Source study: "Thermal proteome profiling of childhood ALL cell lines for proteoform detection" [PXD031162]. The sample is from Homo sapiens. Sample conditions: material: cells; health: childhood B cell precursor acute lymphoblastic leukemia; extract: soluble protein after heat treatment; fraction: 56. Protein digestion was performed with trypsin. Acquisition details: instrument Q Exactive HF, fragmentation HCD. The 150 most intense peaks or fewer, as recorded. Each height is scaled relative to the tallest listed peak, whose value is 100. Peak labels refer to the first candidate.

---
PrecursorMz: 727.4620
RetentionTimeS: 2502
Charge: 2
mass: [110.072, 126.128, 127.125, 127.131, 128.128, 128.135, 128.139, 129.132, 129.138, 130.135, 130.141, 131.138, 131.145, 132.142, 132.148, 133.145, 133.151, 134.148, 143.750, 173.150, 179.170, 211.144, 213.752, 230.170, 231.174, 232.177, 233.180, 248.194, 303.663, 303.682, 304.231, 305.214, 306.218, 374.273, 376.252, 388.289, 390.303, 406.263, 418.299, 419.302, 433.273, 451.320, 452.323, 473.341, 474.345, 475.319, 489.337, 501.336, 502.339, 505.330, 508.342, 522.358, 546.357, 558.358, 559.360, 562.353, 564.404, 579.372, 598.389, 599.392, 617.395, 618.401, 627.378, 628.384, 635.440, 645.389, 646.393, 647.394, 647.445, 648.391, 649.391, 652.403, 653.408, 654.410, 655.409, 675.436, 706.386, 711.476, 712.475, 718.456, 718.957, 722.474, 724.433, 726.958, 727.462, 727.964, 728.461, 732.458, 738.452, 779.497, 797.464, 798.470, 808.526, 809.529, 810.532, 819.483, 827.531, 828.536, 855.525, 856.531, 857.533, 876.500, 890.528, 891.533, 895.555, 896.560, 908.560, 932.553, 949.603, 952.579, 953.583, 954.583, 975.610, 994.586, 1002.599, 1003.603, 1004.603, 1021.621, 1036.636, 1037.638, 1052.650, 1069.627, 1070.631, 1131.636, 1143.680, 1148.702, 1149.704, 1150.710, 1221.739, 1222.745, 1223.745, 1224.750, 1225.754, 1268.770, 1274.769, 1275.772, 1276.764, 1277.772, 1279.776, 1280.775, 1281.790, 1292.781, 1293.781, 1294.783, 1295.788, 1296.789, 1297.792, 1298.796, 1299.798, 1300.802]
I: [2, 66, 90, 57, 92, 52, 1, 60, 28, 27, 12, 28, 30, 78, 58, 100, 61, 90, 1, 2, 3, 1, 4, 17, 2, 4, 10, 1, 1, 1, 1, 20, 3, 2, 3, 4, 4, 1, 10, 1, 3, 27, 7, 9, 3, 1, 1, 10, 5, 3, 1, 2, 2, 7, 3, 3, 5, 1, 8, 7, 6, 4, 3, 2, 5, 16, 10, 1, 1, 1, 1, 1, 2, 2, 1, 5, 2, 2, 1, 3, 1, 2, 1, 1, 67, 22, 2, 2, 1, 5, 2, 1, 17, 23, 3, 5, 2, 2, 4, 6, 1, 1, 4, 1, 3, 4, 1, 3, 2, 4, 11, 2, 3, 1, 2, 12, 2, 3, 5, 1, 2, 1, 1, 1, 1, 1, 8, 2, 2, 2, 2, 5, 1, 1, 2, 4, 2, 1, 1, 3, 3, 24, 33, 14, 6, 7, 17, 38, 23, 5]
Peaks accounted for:
451.320  y1 +K(tmtpro)
564.404  y2 +L
635.440  y3 +A
722.474  y4 +S
779.497  y5 +G
949.603  y7 +GL
1036.636  y8 +S
418.299  b1 +(tmtpro)-L
505.330  b2 +S
562.353  b3 +G
675.436  b4 +L
732.458  b5 +G
819.483  b6 +S
890.528  b7 +A
1003.603  b8 +L
390.303  a1
647.445  a4
975.610  a8
718.456  parent-H2O(2+)
727.462  parent(2+)
305.214  cleaved tag
126.128  reporter ion
127.125  reporter ion
127.131  reporter ion
128.128  reporter ion
128.135  reporter ion
128.139  reporter ion
129.132  reporter ion
129.138  reporter ion
130.135  reporter ion
130.141  reporter ion
131.138  reporter ion
131.145  reporter ion
132.142  reporter ion
132.148  reporter ion
133.145  reporter ion
133.151  reporter ion
134.148  reporter ion
306.218  cleaved tag+i
419.302  b1+i
452.323  y1+i
718.957  parent-H2O(2+)+i
727.964  parent(2+)+i
728.461  parent(2+)+2i
891.533  b7+i
1004.603  b8+i
1037.638  y8+i
Likeliest peptide: (tmtpro)-LSGLGSALK(tmtpro) (90%)
PTMs: a TMTpro tag on the N-terminus and a TMTpro tag on K9 | Chemical formula: C53[13C]14H118N12[15N]4O18 | Share of listed intensity explained: 70% | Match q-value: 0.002 | Source protein: Very long-chain specific acyl-CoA dehydrogenase, mitochondrial (ACADVL, P49748) | Cleavage: one end was not made by the enzyme | Order taken from the database: none